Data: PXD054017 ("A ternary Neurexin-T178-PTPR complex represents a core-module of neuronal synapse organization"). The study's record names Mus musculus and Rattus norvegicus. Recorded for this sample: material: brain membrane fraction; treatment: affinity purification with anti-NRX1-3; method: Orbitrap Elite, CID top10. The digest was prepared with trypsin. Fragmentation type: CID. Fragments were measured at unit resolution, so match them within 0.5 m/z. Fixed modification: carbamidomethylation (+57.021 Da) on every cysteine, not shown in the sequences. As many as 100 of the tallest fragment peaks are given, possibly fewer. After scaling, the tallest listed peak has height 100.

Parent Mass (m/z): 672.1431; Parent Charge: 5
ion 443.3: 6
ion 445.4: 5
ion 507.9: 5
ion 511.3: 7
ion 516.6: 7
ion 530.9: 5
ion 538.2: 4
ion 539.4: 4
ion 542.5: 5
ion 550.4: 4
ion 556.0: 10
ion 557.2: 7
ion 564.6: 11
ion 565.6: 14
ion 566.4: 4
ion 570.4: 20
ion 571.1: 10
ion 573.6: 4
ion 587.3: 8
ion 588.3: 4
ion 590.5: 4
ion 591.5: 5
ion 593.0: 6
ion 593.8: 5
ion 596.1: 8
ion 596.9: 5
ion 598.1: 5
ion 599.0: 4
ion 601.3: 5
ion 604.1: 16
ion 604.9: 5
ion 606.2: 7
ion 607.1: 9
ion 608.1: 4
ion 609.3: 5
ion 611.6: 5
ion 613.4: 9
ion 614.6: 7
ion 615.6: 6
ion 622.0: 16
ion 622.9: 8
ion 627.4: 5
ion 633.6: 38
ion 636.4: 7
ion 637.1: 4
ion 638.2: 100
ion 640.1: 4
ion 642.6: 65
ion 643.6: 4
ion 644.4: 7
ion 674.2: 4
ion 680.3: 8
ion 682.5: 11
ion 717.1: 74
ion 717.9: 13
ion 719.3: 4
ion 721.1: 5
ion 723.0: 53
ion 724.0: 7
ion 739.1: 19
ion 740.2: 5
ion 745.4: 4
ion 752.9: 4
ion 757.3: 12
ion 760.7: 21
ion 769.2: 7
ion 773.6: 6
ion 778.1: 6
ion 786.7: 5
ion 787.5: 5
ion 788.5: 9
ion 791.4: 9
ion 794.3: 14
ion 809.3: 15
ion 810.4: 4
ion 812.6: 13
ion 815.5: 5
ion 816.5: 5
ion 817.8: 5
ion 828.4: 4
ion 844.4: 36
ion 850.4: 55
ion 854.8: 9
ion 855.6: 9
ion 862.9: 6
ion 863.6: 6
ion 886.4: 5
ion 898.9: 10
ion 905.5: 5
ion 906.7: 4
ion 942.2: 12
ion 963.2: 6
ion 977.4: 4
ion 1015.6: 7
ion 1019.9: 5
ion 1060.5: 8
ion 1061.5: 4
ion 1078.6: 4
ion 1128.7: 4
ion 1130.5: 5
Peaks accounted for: [(570.4, "y14³⁺"), (601.3, "y5"), (604.1, "y15³⁺"), (609.3, "b5"), (642.6, "y16³⁺"), (680.3, "b6"), (723.0, "y18³⁺"), (760.7, "y19³⁺"), (791.4, "b7-H2O"), (794.3, "y20³⁺"), (809.3, "b7"), (810.4, "b7+i"), (850.4, "y22³⁺"), (854.8, "y14²⁺"), (977.4, "b9"), (1060.5, "b10-H2O"), (1061.5, "b10-H2O+i"), (1078.6, "b10")]
Suggested sequence: FTLSCAEPATLQLDTPVADDRWHMVLLTR
Reliability: very high, 99%
Theoretical neutral mass: 3355.6693 Da | Cleavages seen: 10 of 28 | Order taken from the database: F1-C5, P8-A9, Q12-L13, P16-M24, V25-R29